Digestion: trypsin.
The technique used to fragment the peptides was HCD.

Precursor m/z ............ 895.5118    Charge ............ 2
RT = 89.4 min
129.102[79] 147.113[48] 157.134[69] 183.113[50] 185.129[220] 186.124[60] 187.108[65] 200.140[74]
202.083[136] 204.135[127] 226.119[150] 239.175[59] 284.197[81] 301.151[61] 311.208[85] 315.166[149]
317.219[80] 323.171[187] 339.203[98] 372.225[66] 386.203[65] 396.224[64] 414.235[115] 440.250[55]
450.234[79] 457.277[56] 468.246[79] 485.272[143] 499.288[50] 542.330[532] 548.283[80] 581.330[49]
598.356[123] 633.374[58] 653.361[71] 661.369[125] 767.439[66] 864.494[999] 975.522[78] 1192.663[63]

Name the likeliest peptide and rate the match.
IAVSNIVTQPPQPGAIGK - secure

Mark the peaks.
147.113 y1 | 204.135 y2 | 317.219 y3 | 542.330 y6 | 767.439 y8 | 864.494 y9 | 1192.663 y12 | 185.129 b2 | 284.197 b3 | 485.272 b5 | 598.356 b6 | 129.102 y1-18 | 186.124 y2-18 | 187.108 y2-17 | 653.361 y7-17 | 975.522 y10-17 | 468.246 b5-17 | 581.330 b6-17 | 157.134 a2 | 457.277 a5 | 202.083 int SN | 226.119 int QP | 301.151 int VSN | 315.166 int SNI | 323.171 int QPP | 339.203 int PGAI | 396.224 int PGAIG | 414.235 int VSNI | 548.283 int PPQPGA

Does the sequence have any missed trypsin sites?
The peptide contains none.

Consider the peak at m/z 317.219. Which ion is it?
m/z 317.219 is due to y3, that is, the last 3 residues (IGK), charge 1+.